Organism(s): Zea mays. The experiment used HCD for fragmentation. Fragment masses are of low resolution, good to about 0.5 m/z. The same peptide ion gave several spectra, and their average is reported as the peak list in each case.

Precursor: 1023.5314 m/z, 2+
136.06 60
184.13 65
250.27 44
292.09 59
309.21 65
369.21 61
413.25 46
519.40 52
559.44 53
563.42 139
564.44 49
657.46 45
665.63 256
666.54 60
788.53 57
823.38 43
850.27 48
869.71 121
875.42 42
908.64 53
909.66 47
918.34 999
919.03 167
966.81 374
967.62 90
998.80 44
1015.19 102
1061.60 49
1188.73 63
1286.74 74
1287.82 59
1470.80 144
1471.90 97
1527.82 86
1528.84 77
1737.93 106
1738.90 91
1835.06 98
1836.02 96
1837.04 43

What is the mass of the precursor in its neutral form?
2045.048 Da. Working: subtract the proton mass 1.00728 from the m/z, then multiply by 2.

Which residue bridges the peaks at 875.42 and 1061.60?
Subtraction gives 186.18, which matches the residue mass of tryptophan (W) (186.08).

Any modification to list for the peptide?
None to report.

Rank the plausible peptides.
{"NPPPLGPSPQWSPQPPPPR": 0.99}

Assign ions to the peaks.
918.34 -> y(17)^2+ | 966.81 -> y(18)^2+ | 1470.80 -> y(13) | 563.42 -> y(5) | 869.71 -> y(16)^2+ | 1737.93 -> y(16) | 1835.06 -> y(17) | 1471.90 -> y(13) 13C | 1836.02 -> y(17) 13C | 1738.90 -> y(16) 13C | 1527.82 -> y(14) | 1528.84 -> y(14) 13C | 1286.74 -> y(11) | 184.13 -> a(2) | 309.21 -> b(3) | 369.21 -> y(3) | 1287.82 -> y(11) 13C | 292.09 -> b(3)-NH3 | 788.53 -> y(7) | 559.44 -> b(6)-NH3 | 519.40 -> b(5) | 564.44 -> y(5) 13C | 1061.60 -> y(9) | 875.42 -> y(8)

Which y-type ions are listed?
y3, y5, y7, y8, y9, y11, y13, y14, y16, y17 and y18.

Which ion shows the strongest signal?
What appears at m/z 918.34 is y(17)^2+, namely the last 17 residues (PPLGPSPQWSPQPPPPR), charge 2+.